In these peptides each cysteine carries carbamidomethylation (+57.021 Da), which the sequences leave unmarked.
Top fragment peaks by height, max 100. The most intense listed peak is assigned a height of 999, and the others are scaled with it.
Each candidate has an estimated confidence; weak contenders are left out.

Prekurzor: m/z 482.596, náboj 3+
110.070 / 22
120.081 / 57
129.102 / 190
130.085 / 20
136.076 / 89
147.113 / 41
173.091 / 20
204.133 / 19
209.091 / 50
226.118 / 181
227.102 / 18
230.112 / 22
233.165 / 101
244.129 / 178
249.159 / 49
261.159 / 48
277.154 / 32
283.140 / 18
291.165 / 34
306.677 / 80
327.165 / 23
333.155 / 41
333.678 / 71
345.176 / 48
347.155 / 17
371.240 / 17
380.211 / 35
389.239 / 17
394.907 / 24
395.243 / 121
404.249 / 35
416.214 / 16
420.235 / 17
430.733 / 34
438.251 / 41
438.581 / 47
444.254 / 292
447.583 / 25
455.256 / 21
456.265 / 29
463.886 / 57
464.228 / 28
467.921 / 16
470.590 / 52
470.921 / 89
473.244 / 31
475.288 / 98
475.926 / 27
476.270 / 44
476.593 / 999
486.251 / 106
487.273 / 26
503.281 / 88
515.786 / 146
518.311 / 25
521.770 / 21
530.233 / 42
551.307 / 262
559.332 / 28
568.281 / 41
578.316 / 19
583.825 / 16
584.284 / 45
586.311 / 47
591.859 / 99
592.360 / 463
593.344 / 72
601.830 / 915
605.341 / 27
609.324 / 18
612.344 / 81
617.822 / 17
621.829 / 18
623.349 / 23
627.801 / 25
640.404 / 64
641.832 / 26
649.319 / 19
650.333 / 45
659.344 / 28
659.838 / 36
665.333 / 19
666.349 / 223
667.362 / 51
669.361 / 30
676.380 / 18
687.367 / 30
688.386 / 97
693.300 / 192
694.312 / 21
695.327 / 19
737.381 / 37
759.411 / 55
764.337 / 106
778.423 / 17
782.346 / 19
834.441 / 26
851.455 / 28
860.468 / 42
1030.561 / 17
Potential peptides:
#1 DKTAGLTFHALSGK [99%]
Modified residues: none
Elemental formula: C64H104N18O20
Calculated monoisotopic mass: 1444.7674 Da
Explained intensity: 58%
What each peak is: {"H immonium": 110.070, "F immonium": 120.081, "y1-H2O": 129.102, "y1-NH3": 130.085, "y1": 147.113, "b3++": 173.091, "y2": 204.133, "b2-H2O": 226.118, "b2-NH3": 227.102, "internal-TAG": 230.112, "b2": 244.129, "y3": 291.165, "y6++": 306.677, "b3-H2O": 327.165, "b3": 345.176, "y7++": 380.211, "y4": 404.249, "b4": 416.214, "y8++": 430.733, "y13+++": 444.254, "b5": 473.244, "y5": 475.288, "precursor-H2O+++": 476.593, "b9++": 486.251, "y9++": 487.273, "y10++": 515.786, "b10++": 521.770, "y11++": 551.307, "b11++": 578.316, "b6": 586.311, "y12++": 601.830, "y6": 612.344, "b12++": 621.829, "b13-NH3++": 641.832, "b13++": 650.333, "b7-H2O": 669.361, "b7": 687.367, "y7": 759.411, "b8": 834.441, "y8": 860.468, "y10": 1030.561}
Probable second peptide in the scan: PLSKNGAVASFVPR (3+, m/z 481.61): y3 371.240, y4 518.311, y5 605.341, y6 676.380

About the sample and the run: The data were collected using HCD fragmentation. These are synthetic peptides, not a digest.